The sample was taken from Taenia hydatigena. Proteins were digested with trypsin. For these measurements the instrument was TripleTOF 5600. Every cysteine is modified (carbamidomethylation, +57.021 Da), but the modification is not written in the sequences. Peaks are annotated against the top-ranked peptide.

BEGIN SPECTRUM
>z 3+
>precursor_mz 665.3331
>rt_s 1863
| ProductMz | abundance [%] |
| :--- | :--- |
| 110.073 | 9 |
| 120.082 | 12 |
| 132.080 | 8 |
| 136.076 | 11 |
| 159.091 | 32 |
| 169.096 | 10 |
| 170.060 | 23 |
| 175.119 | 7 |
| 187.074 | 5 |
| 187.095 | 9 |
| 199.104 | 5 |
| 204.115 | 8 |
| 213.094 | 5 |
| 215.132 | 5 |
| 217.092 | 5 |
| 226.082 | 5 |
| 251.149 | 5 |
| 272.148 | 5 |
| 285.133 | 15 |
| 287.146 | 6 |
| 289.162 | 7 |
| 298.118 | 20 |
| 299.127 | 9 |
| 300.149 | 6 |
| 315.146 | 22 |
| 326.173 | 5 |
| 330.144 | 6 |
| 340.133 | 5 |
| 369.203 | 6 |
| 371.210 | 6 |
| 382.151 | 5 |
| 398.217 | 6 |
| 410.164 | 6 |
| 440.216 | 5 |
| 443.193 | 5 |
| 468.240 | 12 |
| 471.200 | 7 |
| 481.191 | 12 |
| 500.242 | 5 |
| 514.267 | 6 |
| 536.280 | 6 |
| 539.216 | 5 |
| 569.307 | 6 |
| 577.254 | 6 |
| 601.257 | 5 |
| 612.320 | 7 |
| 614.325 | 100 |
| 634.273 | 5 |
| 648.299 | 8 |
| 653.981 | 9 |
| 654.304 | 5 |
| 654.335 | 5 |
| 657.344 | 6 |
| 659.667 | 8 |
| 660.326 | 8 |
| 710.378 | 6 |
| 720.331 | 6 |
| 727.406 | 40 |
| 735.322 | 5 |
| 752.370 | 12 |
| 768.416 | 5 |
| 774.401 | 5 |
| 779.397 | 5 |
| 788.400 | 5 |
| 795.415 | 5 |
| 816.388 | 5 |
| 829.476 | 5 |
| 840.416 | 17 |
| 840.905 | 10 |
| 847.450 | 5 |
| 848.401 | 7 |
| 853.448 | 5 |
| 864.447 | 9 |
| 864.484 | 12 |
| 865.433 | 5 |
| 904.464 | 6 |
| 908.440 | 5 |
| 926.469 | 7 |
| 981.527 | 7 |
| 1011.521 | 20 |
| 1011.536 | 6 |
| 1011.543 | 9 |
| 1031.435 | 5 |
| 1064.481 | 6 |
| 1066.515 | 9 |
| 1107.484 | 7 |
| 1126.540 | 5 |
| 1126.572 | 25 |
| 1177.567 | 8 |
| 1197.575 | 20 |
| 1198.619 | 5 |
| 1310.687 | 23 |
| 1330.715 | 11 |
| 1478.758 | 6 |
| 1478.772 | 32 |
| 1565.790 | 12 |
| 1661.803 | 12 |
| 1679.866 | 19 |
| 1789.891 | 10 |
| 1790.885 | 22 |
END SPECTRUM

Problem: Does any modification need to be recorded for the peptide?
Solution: None.

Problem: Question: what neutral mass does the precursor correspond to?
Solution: Take the m/z, subtract 1.00728, multiply what remains by 3, and you get 1992.977 Da.

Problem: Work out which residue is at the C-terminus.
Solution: Arginine, i.e. R.

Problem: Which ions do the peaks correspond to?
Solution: y(5)+ at 614.33, y(6)+ at 727.41, imm(W) at 159.09, y(13)+ at 1478.77, y(9)+ at 1126.57, y(11)+ at 1310.69, b(2)+ at 315.15, y(16)-NH3+ at 1790.89, b(2)-NH3+ at 298.12, y(15)+ at 1679.87, y(15)++ at 840.42, int FH at 285.13, y(14)+ at 1565.79, y(7)+ at 864.48, imm(F) at 120.08, y(16)-H2O+ at 1789.89, int PA at 169.10, imm(H) at 110.07, precursor-NH3+++ at 659.67, y(1)+ at 175.12, y(2)+ at 289.16, int ADFH at 471.20, int FHL at 398.22, a(2)+ at 287.15, y(16)++ at 904.46, y(8)+ at 1011.54, y(6)-NH3+ at 710.38, y(3)-NH3+ at 371.21, int HL at 251.15, y(14)-H2O++ at 774.40, int PEV at 326.17, int PEVN at 440.22, b(7)-H2O+ at 779.40, y(4)-NH3+ at 500.24, y(7)-NH3+ at 847.45

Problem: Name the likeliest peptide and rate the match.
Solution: WQNSPALADFHLPEVNR
Conf.: high